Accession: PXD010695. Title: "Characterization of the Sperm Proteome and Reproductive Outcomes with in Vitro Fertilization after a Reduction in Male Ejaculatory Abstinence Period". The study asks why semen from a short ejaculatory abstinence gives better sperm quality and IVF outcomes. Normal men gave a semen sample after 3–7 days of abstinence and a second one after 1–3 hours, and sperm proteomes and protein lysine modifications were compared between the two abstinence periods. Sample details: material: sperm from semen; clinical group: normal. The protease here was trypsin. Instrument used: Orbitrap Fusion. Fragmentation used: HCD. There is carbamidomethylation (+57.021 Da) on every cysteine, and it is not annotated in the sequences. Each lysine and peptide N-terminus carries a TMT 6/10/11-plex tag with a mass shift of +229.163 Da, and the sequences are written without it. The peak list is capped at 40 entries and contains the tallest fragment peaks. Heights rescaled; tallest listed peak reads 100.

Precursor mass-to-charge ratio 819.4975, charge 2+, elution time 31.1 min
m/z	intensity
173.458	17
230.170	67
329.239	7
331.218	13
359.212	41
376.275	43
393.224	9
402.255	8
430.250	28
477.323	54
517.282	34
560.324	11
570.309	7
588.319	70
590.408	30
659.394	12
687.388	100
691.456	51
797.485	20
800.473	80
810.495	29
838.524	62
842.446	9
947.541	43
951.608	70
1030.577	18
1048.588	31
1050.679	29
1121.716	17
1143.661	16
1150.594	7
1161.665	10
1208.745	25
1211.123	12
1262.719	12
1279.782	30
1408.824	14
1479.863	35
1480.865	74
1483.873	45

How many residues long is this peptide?
It has 11 residues.

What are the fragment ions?
230.170 is tag ion | 331.218 is a1 | 359.212 is b1 | 376.275 is y1 | 402.255 is a2 | 430.250 is b2 | 477.323 is y2 | 517.282 is b3 | 560.324 is a4 | 570.309 is b4-18 | 588.319 is b4 | 590.408 is y3 | 659.394 is a5 | 687.388 is b5 | 691.456 is y4 | 800.473 is b6 | 810.495 is p-18^2+ | 838.524 is y5 | 947.541 is b7 | 951.608 is y6 | 1030.577 is b8-18 | 1048.588 is b8 | 1050.679 is y7 | 1121.716 is y8 | 1143.661 is b9-18 | 1161.665 is b9 | 1208.745 is y9 | 1262.719 is b10 | 1279.782 is y10

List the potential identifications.
1. EASAVLFTITK, probability 99%

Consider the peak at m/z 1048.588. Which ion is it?
The identity of the m/z 1048.588 peak is b8: the first 8 residues (EASAVLFT), charge 1+.

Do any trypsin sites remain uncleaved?
There are none.

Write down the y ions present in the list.
y1, y2, y3, y4, y5, y6, y7, y8, y9 and y10.